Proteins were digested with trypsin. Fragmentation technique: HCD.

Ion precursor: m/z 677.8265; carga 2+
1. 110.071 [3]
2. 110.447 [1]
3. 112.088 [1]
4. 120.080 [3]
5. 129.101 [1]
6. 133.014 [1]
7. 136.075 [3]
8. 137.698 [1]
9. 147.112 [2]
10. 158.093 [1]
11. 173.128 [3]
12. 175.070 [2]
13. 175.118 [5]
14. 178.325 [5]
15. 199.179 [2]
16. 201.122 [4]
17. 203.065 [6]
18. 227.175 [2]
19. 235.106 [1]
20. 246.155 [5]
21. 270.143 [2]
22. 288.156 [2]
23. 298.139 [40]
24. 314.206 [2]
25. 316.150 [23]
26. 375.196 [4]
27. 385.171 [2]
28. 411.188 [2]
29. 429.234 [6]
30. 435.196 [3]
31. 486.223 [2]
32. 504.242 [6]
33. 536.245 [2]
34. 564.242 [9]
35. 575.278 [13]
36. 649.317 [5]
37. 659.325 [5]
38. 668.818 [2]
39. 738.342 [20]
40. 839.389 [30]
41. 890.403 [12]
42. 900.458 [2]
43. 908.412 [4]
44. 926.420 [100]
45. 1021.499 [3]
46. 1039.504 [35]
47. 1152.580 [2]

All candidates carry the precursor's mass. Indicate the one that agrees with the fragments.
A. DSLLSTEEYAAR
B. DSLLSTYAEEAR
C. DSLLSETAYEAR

Choice B, DSLLSTYAEEAR. Count of matched b and y ions: 10 for A, 13 for B and 10 for C.

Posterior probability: 0.99
What each peak is: {"112.088": "immonium R-NH3", "136.075": "immonium Y", "158.093": "y1-NH3", "173.128": "internal-SL-CO", "175.070": "a2", "175.118": "y1", "199.179": "internal-LL-CO", "201.122": "internal-SL", "203.065": "b2", "227.175": "internal-LL", "235.106": "internal-YA", "246.155": "y2", "288.156": "a3", "298.139": "b3-H2O", "314.206": "internal-SLL", "316.150": "b3", "375.196": "y3", "411.188": "y7-H2O(2+)", "429.234": "b4", "486.223": "y4-H2O", "504.242": "y4", "575.278": "y5", "668.818": "prec-H2O(2+)", "738.342": "y6", "839.389": "y7", "908.412": "y8-H2O", "926.420": "y8", "1021.499": "y9-H2O", "1039.504": "y9", "1152.580": "y10"}